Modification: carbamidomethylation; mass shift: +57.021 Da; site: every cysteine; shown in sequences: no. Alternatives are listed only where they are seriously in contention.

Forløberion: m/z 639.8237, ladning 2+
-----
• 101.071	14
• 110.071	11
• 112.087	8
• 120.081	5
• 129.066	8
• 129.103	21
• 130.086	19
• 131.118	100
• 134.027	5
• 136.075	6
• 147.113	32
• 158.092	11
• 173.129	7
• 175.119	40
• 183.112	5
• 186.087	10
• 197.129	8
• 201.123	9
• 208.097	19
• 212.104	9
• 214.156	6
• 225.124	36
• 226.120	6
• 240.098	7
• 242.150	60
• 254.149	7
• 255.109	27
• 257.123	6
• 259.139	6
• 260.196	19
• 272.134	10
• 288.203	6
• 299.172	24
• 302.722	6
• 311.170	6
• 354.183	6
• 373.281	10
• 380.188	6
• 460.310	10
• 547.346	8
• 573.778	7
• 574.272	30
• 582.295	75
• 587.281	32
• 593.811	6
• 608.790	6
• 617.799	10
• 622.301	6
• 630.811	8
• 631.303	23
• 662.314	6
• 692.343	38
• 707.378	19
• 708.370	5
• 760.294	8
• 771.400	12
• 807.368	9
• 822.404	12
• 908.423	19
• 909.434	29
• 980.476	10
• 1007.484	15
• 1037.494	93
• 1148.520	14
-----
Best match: LQGASDCSSLLK
Match confidence: 99%
Monoisotopic mass: 1277.6286 Da | Error: +3.4 ppm | Explained intensity: 50% | Bond coverage: 10 of 11 | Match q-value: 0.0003 | Taxon: Caenorhabditis elegans
Fragment assignments: 1037.494: y10; 242.150: b2; 225.124: b2-NH3; 147.113: y1; 574.272: y11-H2O(2+); 909.434: y8; 299.172: b3; 631.303: precursor-NH3(2+); 129.103: y1-H2O; 707.378: y6; 260.196: y2; 130.086: y1-NH3; 101.071: Q immonium; 1148.520: y11-NH3; 822.404: y7; 158.092: internal-QG-CO; 460.310: y4; 373.281: y3; 980.476: y9; 186.087: internal-QG; 201.123: internal-SL; 129.066: internal-GA; 547.346: y5; 630.811: precursor-H2O(2+); 173.129: internal-SL-CO; 257.123: internal-QGA; 214.156: a2; 183.112: internal-SL-H2O

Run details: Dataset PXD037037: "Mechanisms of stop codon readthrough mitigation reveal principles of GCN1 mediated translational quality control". Species listed for the study: Caenorhabditis elegans and Homo sapiens. The protein sample was treated with trypsin for digestion. The instrument was Q Exactive HF, and the fragmentation method was HCD.